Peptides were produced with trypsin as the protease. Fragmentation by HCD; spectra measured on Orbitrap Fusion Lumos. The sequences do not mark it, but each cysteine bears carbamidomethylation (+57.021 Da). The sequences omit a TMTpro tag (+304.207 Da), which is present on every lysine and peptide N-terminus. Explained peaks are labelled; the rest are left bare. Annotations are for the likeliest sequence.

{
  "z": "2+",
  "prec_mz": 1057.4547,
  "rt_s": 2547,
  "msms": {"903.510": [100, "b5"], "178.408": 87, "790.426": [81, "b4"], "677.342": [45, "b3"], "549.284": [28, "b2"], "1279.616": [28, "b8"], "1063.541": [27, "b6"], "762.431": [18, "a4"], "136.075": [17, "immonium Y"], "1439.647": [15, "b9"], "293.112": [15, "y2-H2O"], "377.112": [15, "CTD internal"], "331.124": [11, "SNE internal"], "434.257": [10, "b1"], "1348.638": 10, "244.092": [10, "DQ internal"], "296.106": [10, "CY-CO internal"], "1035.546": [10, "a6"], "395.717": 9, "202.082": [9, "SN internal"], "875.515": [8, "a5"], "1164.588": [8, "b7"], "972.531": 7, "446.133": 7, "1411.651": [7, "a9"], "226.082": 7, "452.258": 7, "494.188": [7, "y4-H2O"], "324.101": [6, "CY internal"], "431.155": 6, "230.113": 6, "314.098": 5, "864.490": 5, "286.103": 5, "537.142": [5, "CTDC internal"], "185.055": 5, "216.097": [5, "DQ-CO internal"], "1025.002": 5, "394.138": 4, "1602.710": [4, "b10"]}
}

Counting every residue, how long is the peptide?
Residues: 14.

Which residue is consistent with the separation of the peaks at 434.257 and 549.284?
The interval measures 115.027 and matches aspartate (D), residue mass 115.027.

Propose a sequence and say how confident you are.
* EDQLLCTDCYSNEY (99%)

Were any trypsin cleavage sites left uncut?
Count: 0.